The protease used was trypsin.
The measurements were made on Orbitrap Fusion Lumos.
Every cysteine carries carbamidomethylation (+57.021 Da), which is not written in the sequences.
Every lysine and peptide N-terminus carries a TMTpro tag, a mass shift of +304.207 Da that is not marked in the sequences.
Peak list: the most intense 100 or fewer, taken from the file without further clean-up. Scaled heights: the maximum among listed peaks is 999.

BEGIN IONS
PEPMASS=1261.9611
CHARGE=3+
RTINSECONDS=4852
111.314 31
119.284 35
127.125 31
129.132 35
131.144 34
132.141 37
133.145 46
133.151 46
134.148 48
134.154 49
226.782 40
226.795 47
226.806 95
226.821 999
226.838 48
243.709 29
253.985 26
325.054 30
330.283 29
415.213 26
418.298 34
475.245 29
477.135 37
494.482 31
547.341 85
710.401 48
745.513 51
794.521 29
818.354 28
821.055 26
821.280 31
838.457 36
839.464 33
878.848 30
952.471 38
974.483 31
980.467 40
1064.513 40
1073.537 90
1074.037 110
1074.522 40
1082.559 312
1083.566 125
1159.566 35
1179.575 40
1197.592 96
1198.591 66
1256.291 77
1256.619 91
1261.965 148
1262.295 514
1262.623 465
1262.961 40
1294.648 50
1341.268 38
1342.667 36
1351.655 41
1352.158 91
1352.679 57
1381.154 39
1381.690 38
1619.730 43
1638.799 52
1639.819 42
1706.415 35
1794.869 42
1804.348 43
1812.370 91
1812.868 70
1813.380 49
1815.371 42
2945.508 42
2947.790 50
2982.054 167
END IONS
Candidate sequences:
- LEYQWTNNIGDAHTIGTRPDN[Deamidated]GMLSLGVSYR (0.40)
- something else (0.60)
Measured neutral mass: 3782.861 Da
Ions assigned: 1262.295 (parent^3 iso1), 1262.623 (parent^3 iso2), 1082.559 (y(10)), 1261.965 (parent^3), 1083.566 (y(10) iso1), 1074.037 (y(20)^2 iso1), 1197.592 (y(11)), 1256.619 (parent-NH3^3 iso1), 1352.158 (b(21)^2 iso1), 1073.537 (y(20)^2), 547.341 (b(2)), 1256.291 (parent-NH3^3), 1198.591 (y(11) iso1), 1638.799 (b(11)), 134.154 (reporter ion), 710.401 (b(3)), 134.148 (reporter ion), 133.145 (reporter ion), 133.151 (reporter ion), 1351.655 (b(21)^2), 1262.961 (parent^3 iso3), 1179.575 (y(11)-H2O), 1064.513 (y(20)-H2O^2), 132.141 (reporter ion), 1342.667 (b(21)-H2O^2), 838.457 (b(4)), 129.132 (reporter ion), 1159.566 (y(22)^2), 131.144 (reporter ion), 418.298 (b(1)), 839.464 (b(4) iso1), 974.483 (b(14)^2), 127.125 (reporter ion)